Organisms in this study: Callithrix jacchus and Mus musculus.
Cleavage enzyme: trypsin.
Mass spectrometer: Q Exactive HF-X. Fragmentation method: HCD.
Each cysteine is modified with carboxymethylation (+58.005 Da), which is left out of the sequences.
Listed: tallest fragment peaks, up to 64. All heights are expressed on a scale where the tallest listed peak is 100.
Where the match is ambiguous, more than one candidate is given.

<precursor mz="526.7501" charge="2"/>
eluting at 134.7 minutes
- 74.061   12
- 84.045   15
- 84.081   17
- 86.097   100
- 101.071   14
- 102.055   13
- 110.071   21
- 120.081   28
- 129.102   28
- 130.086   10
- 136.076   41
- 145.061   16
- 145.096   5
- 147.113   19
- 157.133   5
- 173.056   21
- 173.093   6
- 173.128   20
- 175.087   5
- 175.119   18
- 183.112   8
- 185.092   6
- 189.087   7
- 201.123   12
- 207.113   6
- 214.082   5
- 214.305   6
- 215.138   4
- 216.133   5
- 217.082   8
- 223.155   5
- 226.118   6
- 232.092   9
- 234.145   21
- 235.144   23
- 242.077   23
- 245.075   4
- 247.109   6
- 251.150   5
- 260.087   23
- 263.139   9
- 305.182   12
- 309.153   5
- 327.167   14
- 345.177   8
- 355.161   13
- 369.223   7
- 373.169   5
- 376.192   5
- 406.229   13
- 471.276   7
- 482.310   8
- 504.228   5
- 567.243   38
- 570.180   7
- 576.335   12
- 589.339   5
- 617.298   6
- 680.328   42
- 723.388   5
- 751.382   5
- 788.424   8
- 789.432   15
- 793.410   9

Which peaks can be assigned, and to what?
74.06: imm T
84.08: imm K-NH3
86.10: imm L/I
129.10: y1-H2O
130.09: y1-NH3
145.06: a2
145.10: int(TA-CO)
147.11: y1
173.06: b2
173.09: int(TA)
173.13: int(SL-CO)
183.11: int(SL-H2O)
201.12: int(SL)
216.13: y2-H2O
232.09: a3
234.15: y2
242.08: b3-H2O
260.09: b3
305.18: y3
345.18: a4
355.16: b4-H2O
373.17: b4
406.23: y4
567.24: y5
680.33: y6
793.41: y7

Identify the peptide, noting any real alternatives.
N(+0.98)GSLICTASK 99%

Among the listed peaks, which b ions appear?
b2, b3 and b4.